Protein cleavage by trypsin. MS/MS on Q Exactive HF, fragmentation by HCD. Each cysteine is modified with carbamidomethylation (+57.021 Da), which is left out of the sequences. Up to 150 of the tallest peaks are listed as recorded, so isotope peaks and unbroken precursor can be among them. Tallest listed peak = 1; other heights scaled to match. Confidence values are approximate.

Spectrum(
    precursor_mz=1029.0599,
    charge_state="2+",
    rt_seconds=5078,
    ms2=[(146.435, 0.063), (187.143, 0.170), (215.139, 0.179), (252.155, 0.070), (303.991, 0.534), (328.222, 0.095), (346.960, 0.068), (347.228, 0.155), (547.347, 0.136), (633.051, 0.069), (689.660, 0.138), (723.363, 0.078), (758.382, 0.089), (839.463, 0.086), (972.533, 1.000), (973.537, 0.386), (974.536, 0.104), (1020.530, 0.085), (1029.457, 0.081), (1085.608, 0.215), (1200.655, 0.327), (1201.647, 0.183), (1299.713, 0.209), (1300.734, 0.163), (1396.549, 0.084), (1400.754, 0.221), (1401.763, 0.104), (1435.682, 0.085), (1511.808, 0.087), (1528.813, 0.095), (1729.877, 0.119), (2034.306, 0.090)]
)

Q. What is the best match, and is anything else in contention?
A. TILSNQTVDIPDNVTVSLK (99%)

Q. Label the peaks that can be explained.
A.
187.143 a2
215.139 b2
328.222 b3
347.228 y3
547.347 y5
839.463 b8-H2O
972.533 y9
973.537 y9 isotope
974.536 y9 2nd isotope
1020.530 precursor-NH3²⁺
1085.608 y10
1200.655 y11
1299.713 y12
1400.754 y13
1401.763 y13 isotope
1511.808 y14-NH3
1528.813 y14
1729.877 y16

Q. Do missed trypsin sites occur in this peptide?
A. No, none.